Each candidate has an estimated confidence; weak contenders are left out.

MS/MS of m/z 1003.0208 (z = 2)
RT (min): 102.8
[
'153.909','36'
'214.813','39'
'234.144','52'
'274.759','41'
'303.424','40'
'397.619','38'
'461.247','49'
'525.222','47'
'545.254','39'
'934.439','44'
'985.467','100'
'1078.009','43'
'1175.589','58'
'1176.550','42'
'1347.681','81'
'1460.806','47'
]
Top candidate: LTNTDITALKEEAEELSK (prob. 0.60); else something unlisted (prob. 0.40)
Fragment ions: y2 (234.144); b5 (545.254); y8 (934.439); y12 (1347.681); y13 (1460.806)

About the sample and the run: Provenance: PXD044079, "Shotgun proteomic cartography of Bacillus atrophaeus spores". Sample from Bacillus atrophaeus ATCC 9372. Experimental condition: strain: ATCC 9372; material: spores; extract: SDS-PAGE single band, trypsin digest. Protease: trypsin. Instrument: Q Exactive HF.